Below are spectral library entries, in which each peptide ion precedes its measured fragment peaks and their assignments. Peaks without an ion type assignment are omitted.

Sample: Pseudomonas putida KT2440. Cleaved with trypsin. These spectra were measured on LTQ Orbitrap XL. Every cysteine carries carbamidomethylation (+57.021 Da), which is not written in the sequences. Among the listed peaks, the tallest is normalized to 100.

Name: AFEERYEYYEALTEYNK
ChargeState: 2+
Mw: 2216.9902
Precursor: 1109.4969
peaks:
- [261.155, 75, "y2"]
- [424.218, 90, "y3"]
- [553.265, 20, "y4"]
- [654.305, 55, "y5"]
- [690.787, 20, "b10 2+"]
- [726.306, 25, "b11 2+"]
- [838.427, 9, "y7"]
- [925.396, 10, "b7"]
- [1088.469, 19, "b8"]
- [1100.496, 20, "prec-H2O 2+"]
- [1101.000, 35, "prec-NH3 2+"]
- [1251.523, 20, "b9"]
- [1380.578, 64, "b10"]
- [1451.607, 71, "b11"]
- [1564.686, 85, "b12"]
- [1665.738, 9, "b13"]
- [1794.785, 100, "b14"]
- [1957.843, 35, "b15"]
Assignment confidence: 99%

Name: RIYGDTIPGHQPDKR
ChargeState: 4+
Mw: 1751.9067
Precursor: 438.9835
peaks:
- [175.118, 29, "y1"]
- [195.088, 4, "int GH"]
- [303.213, 84, "y2"]
- [312.166, 18, "y8 3+"]
- [390.708, 9, "y6 2+"]
- [420.195, 10, "int PGHQ"]
- [467.746, 100, "y8 2+"]
- [515.297, 28, "y4"]
- [605.301, 48, "b5"]
- [688.342, 18, "b6-H2O"]
- [706.350, 71, "b6"]
Assignment confidence: 99%

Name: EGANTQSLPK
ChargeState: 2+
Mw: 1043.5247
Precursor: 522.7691
peaks:
- [84.045, 6, "imm E-H2O"]
- [84.081, 13, "imm K-NH3"]
- [86.097, 11, "imm L/I"]
- [101.071, 16, "imm Q"]
- [102.055, 3, "a1"]
- [129.102, 32, "y1-H2O"]
- [147.112, 20, "y1"]
- [169.061, 6, "b2-H2O"]
- [173.128, 17, "int SL-CO"]
- [187.071, 9, "b2"]
- [201.122, 2, "int SL"]
- [226.155, 9, "y2-H2O"]
- [244.165, 100, "y2"]
- [329.180, 3, "int QSL"]
- [385.708, 5, "y7-NH3 2+"]
- [444.280, 10, "y4"]
- [449.234, 9, "y9-H2O 2+"]
- [455.188, 11, "b5-H2O"]
- [572.336, 5, "y5"]
- [673.382, 15, "y6"]
- [787.422, 9, "y7"]
Assignment confidence: 99%